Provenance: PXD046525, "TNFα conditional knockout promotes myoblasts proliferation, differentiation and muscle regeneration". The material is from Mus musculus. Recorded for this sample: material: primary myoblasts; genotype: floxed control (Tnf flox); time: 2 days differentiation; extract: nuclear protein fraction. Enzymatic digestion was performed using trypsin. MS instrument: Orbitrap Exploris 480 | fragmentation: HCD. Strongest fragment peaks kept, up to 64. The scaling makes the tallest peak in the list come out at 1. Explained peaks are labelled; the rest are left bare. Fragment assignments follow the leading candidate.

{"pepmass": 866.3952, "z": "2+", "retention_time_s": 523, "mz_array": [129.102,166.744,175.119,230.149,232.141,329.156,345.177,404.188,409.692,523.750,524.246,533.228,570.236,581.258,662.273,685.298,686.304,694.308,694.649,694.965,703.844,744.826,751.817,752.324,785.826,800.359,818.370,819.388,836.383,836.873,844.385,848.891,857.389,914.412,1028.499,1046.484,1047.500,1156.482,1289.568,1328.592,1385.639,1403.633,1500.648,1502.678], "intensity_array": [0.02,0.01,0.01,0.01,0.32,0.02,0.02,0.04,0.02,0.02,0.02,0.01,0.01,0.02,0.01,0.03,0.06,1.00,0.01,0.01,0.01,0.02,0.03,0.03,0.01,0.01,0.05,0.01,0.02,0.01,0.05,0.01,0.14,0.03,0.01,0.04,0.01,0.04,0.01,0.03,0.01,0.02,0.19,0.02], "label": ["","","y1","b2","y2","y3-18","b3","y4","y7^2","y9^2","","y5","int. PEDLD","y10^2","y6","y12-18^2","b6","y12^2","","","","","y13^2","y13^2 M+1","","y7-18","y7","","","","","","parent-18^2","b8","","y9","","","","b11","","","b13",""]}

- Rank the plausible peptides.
  TKDPEDLDREEGN(+0.98)GR
Reliability: 0.99

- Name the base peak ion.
  m/z 694.308 is y12^2: the last 12 residues (PEDLDREEGNGR), charge 2+.

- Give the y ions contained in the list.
  y1, y2, y4, y5, y6, y7, y9, y10, y12 and y13.

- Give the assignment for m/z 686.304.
  The ion b6 gives the peak at m/z 686.304; it corresponds to the first 6 residues (TKDPED), charge 1+.